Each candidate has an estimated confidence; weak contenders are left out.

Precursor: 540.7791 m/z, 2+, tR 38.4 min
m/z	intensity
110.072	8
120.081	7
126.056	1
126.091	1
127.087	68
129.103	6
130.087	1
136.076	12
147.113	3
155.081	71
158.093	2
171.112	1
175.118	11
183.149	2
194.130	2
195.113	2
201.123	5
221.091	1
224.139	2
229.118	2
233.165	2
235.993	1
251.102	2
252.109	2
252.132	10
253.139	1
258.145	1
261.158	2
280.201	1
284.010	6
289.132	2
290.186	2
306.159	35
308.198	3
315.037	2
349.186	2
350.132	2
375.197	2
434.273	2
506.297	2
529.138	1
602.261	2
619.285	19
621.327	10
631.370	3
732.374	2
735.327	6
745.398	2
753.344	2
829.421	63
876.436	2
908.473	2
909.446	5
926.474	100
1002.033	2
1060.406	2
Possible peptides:
* GPPPLPTDMR, firm
Modified residues: none
Molecular formula: C47H77N13O14S
Calculated monoisotopic mass: 1079.5434 Da
Precursor mass error: +0.3 ppm
Bond coverage: 6 of 9
Protein's organism: Homo sapiens
What each peak is: 127.087 [a2]; 155.081 [b2]; 158.093 [y1-NH3]; 175.118 [y1]; 195.113 [PP internal]; 224.139 [a3]; 252.132 [b3]; 289.132 [y2-NH3]; 306.159 [y2]; 308.198 [PPL internal]; 349.186 [b4]; 506.297 [PPLPT internal]; 602.261 [y5-NH3]; 619.285 [y5]; 621.327 [PPLPTD internal]; 732.374 [y6]; 829.421 [y7]; 909.446 [y8-NH3]; 926.474 [y8]

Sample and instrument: The sample was sourced from Homo sapiens. Digestion of the proteins employed trypsin. For these spectra the fragmentation method was HCD.